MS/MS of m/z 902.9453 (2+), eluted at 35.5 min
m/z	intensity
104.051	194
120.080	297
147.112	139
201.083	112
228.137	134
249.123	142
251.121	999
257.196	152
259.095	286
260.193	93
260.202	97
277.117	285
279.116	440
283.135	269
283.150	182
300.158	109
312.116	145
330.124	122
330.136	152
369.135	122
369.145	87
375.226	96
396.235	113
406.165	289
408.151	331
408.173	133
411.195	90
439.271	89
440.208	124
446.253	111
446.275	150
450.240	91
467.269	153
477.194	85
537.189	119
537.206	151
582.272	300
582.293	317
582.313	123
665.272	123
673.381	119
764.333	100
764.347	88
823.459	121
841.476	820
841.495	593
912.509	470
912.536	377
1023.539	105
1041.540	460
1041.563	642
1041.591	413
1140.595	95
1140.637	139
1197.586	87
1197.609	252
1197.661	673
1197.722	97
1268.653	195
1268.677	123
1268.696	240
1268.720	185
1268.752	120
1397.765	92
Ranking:
* MFEEAGVEAPANLADLK (0.99)
Calculated monoisotopic mass: 1803.8713 Da; Precursor error: +2.6 ppm; Intensity explained: 48%; Cleavages seen: 13 of 16; Source protein: Maltodextrin ABC transporter, substrate-binding protein MdxE (SGL43_01338, A0ABM9GUI5); Taxon: Streptomyces globisporus; Measured neutral mass: 1803.876 Da; Order taken from the database: M1-F2, P10-A11, N12-L13
Matched peaks: immonium M = 104.051 | immonium F = 120.080 | y(1) = 147.112 | internal FE-CO = 249.123 | a(2) = 251.121 | y(2) = 260.193 | internal FE = 277.117 | b(2) = 279.116 | y(3) = 375.226 | b(3) = 408.151 | y(4) = 446.253 | internal FEEA = 477.194 | b(4) = 537.206 | b(6) = 665.272 | y(6) = 673.381 | b(7) = 764.333 | y(8)-H2O = 823.459 | y(8) = 841.476 | y(9) = 912.509 | y(10)-H2O = 1023.539 | y(10) = 1041.563 | y(11) = 1140.637 | y(12) = 1197.661 | y(13) = 1268.677

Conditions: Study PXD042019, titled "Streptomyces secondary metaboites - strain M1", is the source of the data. The sample comes from Streptomyces globisporus. Recorded for this sample: strain: M1 (rhizosphere isolate); material: mycelium (intracellular proteins); time: 3 days; extract: tryptic/Lys-C peptides of TCA-precipitated protein. Proteolysis was carried out with trypsin. The mass spectrometer was TripleTOF 5600.